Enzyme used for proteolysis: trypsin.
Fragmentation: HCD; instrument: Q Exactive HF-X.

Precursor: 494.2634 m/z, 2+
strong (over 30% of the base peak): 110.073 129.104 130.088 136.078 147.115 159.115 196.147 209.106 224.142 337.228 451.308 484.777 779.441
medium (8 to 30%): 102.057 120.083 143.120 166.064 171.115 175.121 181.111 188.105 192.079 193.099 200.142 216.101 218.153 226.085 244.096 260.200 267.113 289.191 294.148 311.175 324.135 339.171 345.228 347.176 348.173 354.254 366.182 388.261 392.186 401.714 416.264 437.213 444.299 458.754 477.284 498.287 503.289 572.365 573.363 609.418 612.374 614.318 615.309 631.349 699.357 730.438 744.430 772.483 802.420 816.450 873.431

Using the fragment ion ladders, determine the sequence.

Since the precursor at m/z 494.2634 has charge 2+, its neutral mass is 986.512 Da.

The y series is read from the C-terminus and starts from water plus a proton (19.018):
y1 147.115: +128.097 = K
y2 260.200: +113.085 = L/I
y3 388.261: +128.061 = Q
y4 503.289: +115.028 = D
y5 631.349: +128.060 = Q
y6 744.430: +113.081 = L/I
How far from the last y ion to MH+? 243.09 = a gap that fits D + Q, or E + N, or G + W (order open)

Result: (243.09 Da)LQDQLK, incomplete where a mass is shown. Read L as L or I.

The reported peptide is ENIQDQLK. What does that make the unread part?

EN weighs 243.086, for the gap of 243.09.
Calculated mass 986.503 Da; observed 986.512 Da.

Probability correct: 0.99
Ion assignments:
- y1, 147.12
- y2, 260.20
- y3, 388.26
- y4, 503.29
- y5, 631.35
- y6, 744.43
- b2, 244.10
- y1-H2O, 129.10
- y1-NH3, 130.09
- y5-NH3, 614.32
- b2-H2O, 226.09
- b3-H2O, 339.17
- a1, 102.06
- a2, 216.10